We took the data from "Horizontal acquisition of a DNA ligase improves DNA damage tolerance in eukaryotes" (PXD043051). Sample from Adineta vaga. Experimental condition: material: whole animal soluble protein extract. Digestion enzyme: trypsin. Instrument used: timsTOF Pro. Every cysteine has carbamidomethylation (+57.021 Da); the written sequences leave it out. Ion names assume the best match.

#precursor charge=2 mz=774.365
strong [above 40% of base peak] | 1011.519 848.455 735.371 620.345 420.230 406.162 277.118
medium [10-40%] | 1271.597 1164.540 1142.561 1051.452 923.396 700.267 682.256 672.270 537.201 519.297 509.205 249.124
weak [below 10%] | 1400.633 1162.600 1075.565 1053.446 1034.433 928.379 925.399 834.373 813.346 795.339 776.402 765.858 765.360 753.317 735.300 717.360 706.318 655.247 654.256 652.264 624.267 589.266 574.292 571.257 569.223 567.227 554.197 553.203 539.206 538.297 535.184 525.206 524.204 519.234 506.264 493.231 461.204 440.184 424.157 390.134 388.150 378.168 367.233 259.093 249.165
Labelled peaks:
249.124 a2
259.093 internal EE
277.118 b2
378.168 a3
388.150 b3-H2O
390.134 internal EEM
406.162 b3
420.230 y3
424.157 internal EMY
493.231 internal YLDT
506.264 y8²⁺
509.205 a4
519.297 y4
537.201 b4
620.345 y5
672.270 a5
682.256 b5-H2O
700.267 b5
717.360 y6-H2O
735.371 y6
765.360 prec-H2O²⁺
765.858 prec-H2O²⁺ isotope
795.339 b6-H2O
813.346 b6
848.455 y7
928.379 b7
1011.519 y8
1142.561 y9
1271.597 y10
1400.633 y11
Best match: FEEMYLDTVCLK, 99%
Mods: only the fixed ones
Molecular formula: C69H106N14O22S2
Theoretical neutral mass: 1546.7048 Da
Explained intensity: 79%
Backbone bonds with an ion: 9 of 11
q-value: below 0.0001
Neutral mass: 1546.715 Da
Order not fixed by the main ion series: C10-K12